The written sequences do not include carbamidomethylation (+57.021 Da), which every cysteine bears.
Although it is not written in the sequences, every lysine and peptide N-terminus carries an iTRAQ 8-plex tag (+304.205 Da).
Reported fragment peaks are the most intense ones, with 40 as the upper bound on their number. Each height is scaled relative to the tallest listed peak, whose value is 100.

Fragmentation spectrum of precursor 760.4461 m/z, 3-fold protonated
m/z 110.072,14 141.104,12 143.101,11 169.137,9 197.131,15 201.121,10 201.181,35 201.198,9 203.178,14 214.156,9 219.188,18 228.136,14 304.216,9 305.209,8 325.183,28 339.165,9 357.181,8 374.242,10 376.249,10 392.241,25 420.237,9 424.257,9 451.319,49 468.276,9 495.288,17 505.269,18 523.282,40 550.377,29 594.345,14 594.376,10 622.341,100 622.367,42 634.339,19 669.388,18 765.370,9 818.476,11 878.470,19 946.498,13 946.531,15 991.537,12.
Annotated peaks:
451.319 y1 +K
550.377 y2 +V
392.241 b1 +S
523.282 b2 +M
818.476 b5 +VPV
946.531 b6 +Q
505.269 b2-H2O
495.288 a2
325.183 int(PVQ)
424.257 int(VPVQ)
305.209 whole tag
Ranked matches:
- SMVPVQVQLDTQVVK (0.90)
PTMs: only the fixed ones | Molecular formula: C87[13C]14H175N25[15N]2O29S | Theoretical neutral mass: 2278.3180 Da | Mass error: -0.7 ppm | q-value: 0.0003 | Source protein: Regulator of chromosome condensation 1 (Rcc1, A0A8I6AEW5) | Protein positions: 243-257 | Protein's organism: Rattus norvegicus | Measured neutral mass: 2278.316 Da | Residues whose order the peaks leave open: V3-V5, V7-V13

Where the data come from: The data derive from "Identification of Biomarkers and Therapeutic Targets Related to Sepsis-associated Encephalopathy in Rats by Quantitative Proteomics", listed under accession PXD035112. Organism of origin: Rattus norvegicus. Whole brains (3 pooled per tube) lysed in SDS buffer, reduced, alkylated, trypsin digested, iTRAQ 8-plex labelled, high-pH reversed-phase fractionated into 12 fractions, nano-LC C18 with data-dependent acquisition on a TripleTOF 5600. Sample conditions: strain: Sprague-Dawley; material: whole brain tissue; time: 24 h after surgery; mixed groups: cecal ligation and puncture sepsis and sham surgery. Digestion of the proteins employed trypsin. Instrument for these spectra: TripleTOF 5600.